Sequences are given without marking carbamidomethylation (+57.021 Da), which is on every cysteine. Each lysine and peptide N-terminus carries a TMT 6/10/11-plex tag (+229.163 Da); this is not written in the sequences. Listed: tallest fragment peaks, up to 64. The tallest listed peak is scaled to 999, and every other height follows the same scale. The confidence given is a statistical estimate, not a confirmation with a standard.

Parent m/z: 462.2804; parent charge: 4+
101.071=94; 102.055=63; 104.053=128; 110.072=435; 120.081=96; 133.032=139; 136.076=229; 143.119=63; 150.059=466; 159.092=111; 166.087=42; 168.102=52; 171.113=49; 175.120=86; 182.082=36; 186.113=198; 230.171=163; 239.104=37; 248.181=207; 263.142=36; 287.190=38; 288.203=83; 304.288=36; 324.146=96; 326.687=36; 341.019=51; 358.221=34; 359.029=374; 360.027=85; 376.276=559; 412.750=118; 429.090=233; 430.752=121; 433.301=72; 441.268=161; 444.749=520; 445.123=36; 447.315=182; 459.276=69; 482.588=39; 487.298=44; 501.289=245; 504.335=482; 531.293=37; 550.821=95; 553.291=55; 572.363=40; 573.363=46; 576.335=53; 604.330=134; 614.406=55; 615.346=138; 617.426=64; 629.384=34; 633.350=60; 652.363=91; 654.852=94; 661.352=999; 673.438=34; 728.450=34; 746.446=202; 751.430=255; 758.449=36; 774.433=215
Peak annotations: 376.28 y1, 447.32 y2, 504.34 y3, 617.43 y4, 553.29 b3, 652.36 b4, 326.69 b4 2+, 751.43 b5, 444.75 b6 2+, 501.29 b7 2+, 550.82 b8 2+, 615.35 b9 2+, 728.45 y5-H2O, 102.06 E immonium, 110.07 H immonium, 230.17 cleaved tag
Rank 1: AHDVVHLVELGAK (99%)
PTMs: only the fixed ones | Monoisotopic mass: 1845.0878 Da | Precursor mass error: +2.5 ppm | Matched intensity: 37% | Bond coverage: 10 of 12 | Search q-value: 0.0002 | Protein's organism: Rattus norvegicus | Observed mass: 1845.092 Da | Stretches of unproven order: A1-D3

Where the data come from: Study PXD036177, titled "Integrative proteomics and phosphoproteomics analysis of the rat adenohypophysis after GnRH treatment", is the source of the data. Sample origin: Rattus norvegicus. Recorded for this sample: material: adenohypophysis; multiplexed conditions: negative control and GnRH (gonadorelin) treated. Proteolytic enzyme: trypsin. Acquired on Q Exactive HF with HCD.